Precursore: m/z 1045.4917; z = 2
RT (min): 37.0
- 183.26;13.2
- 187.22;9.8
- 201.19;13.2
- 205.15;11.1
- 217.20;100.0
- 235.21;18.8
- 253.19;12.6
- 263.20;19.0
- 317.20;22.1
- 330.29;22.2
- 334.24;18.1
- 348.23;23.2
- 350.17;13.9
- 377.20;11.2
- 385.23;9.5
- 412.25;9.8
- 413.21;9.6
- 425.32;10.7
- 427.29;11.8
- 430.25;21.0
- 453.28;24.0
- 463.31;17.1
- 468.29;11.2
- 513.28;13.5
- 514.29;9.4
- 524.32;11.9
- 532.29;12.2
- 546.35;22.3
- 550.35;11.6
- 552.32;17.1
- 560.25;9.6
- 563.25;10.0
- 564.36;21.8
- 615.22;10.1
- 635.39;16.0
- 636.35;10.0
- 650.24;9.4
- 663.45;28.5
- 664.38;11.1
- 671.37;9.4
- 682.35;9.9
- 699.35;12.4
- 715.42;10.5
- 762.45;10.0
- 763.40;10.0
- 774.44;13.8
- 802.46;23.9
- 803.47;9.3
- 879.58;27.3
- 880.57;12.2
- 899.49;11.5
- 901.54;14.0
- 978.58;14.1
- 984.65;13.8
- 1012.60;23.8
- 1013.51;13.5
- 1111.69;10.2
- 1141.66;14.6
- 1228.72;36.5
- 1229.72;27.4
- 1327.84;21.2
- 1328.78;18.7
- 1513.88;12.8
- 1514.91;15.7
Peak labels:
* 217.20 = y2 +PT
* 330.29 = y3 +I
* 427.29 = y4 +P
* 564.36 = y5 +H
* 879.58 = y8 +SLD
* 978.58 = y9 +V
* 1141.66 = y10 +Y
* 1228.72 = y11 +S
* 1327.84 = y12 +V
* 1513.88 = y14 +GE
* 201.19 = b2 +LS
* 430.25 = b4 +ND
* 763.40 = b7 +M(ox)GE
* 546.35 = y5-18
* 774.44 = y7-18
* 183.26 = b2-18
* 412.25 = b4-18
* 560.25 = b5-17
* 880.57 = y8 iso1
* 1229.72 = y11 iso1
* 1328.78 = y12 iso1
Peptide: LSNDM(ox)GEVSYVSLDHPIPT (confidence 99%)
Theoretical neutral mass: 2088.9674 Da; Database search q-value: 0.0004; Protein match: Hexamerin 70b (Hex70b, Q6J4Q1); Taxon: Apis mellifera; Observed mass: 2088.969 Da; Stretches of unproven order: L1-S2, N3-D4, G6-E7, S12-D14, P18-T19

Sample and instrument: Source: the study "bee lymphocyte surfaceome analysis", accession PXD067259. Sample organism: Apis mellifera. Sample details: material: hemocytes; extract: cell-surface tryptic shaving peptides. Proteins were subjected to digestion with trypsin. Peptides were fragmented with HCD and the spectra were recorded on Orbitrap Exploris 240. Low-resolution MS/MS; allow 0.5 m/z on fragment masses.